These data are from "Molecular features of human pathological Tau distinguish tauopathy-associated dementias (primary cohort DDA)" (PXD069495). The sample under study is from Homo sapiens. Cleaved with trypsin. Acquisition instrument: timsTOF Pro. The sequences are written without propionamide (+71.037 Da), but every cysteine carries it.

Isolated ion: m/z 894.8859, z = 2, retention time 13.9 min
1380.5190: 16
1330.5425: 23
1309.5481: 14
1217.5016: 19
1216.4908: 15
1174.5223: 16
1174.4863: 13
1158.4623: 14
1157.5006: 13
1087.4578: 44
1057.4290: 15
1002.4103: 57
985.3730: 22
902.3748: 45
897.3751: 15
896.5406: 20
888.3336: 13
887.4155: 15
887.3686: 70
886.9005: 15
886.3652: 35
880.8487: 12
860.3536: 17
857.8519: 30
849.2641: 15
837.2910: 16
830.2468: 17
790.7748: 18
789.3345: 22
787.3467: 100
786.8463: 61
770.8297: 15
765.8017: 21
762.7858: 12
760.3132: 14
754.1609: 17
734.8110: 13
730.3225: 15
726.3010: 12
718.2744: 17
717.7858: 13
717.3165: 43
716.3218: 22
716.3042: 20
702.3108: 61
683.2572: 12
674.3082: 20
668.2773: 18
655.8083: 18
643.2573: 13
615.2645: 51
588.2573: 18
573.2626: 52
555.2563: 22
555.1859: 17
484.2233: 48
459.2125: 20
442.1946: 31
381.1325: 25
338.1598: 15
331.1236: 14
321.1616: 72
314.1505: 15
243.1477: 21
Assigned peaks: y2 = 321.1616; y3 = 484.2233; y4 = 615.2645; y5 = 716.3042; y6 = 787.3467; y7 = 902.3748; y9 = 1087.4578; y10 = 1216.4908; y11 = 1330.5425; y13++ = 786.8463; b3 = 331.1236; b4 = 459.2125; b5 = 573.2626; b6 = 702.3108; b8 = 887.3686; b9 = 1002.4103; b11 = 1174.4863; b13++ = 734.8110; b4-NH3 = 442.1946; b5-H2O = 555.2563; b9-NH3 = 985.3730; b13-NH3++ = 726.3010; a6 = 674.3082; parent-NH3++ = 886.3652; y10 iso1 = 1217.5016
Peptide candidates: {"SENKNEGQDATMYCK": "99%"}
Formula: C71H113N21O29S2
Monoisotopic mass: 1787.7454 Da
Bond coverage: 11 of 14
Source protein: Neuroplastin (NPTN, Q9Y639)
Position in protein: 246-260
Protein's organism: Homo sapiens
Neutral mass: 1787.757 Da
Order taken from the database: S1-E2, G7-Q8, C14-K15